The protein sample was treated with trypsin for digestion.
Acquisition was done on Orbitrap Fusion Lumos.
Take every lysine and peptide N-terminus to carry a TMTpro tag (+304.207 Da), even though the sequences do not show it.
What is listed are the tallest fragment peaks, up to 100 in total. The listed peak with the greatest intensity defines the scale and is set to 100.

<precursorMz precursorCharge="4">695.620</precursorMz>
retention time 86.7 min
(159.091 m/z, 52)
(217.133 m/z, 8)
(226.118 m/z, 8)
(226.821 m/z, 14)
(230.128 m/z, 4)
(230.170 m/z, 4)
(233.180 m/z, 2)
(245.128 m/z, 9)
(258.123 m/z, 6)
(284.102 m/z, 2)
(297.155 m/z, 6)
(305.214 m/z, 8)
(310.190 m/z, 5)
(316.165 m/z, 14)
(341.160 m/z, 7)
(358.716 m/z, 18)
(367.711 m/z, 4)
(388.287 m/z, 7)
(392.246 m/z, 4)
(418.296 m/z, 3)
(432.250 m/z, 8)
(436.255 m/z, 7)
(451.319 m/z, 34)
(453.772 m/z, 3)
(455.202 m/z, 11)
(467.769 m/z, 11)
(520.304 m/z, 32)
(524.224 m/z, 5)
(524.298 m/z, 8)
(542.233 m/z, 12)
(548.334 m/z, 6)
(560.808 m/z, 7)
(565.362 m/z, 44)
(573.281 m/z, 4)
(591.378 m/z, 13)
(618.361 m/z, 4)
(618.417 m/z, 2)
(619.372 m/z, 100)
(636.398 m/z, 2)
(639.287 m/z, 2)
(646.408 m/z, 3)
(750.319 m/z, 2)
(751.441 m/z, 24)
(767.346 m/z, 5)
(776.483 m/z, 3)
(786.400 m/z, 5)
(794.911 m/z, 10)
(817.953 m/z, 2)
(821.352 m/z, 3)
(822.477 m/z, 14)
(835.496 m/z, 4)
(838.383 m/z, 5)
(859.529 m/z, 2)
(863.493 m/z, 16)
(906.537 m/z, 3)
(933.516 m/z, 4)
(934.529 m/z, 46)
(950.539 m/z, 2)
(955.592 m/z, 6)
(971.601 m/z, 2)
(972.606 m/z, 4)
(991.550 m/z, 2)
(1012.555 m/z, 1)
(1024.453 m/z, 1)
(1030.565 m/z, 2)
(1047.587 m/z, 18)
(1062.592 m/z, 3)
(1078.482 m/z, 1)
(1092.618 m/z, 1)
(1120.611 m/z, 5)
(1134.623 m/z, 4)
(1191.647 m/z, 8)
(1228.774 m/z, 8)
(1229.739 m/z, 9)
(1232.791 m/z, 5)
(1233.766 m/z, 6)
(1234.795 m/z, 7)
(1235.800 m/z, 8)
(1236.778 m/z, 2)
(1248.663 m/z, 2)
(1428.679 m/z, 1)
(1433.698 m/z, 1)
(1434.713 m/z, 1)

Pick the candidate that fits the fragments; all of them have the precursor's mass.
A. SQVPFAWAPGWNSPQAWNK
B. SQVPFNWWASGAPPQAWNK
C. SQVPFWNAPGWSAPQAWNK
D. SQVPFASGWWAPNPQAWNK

It's A: SQVPFAWAPGWNSPQAWNK.

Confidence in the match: 99%
Explained peaks:
| m/z | ion |
|---|---|
| 159.091 | imm. W |
| 217.133 | internal-PF-CO |
| 226.118 | internal-PQ |
| 230.128 | internal-AW-CO |
| 245.128 | internal-PF |
| 258.123 | internal-AW |
| 297.155 | internal-PQA |
| 305.214 | tag ion |
| 316.165 | internal-PFA |
| 341.160 | internal-PGW |
| 367.711 | y3-NH3²⁺ |
| 392.246 | b1 |
| 451.319 | y1 |
| 455.202 | internal-PGWN |
| 520.304 | b2 |
| 524.298 | y6²⁺ |
| 542.233 | internal-PGWNS |
| 548.334 | y2-NH3 |
| 565.362 | y2 |
| 573.281 | internal-PFAWA |
| 591.378 | a3 |
| 619.372 | b3 |
| 639.287 | internal-PGWNSP |
| 751.441 | y3 |
| 786.400 | y11-NH3²⁺ |
| 794.911 | y11²⁺ |
| 822.477 | y4 |
| 835.496 | a5 |
| 863.493 | b5 |
| 906.537 | a6 |
| 933.516 | y5-NH3 |
| 934.529 | b6 |
| 950.539 | y5 |
| 1030.565 | y6-NH3 |
| 1047.587 | y6 |
| 1092.618 | a7 |
| 1120.611 | b7 |
| 1134.623 | y7 |
| 1191.647 | b8 |
| 1248.663 | y8 |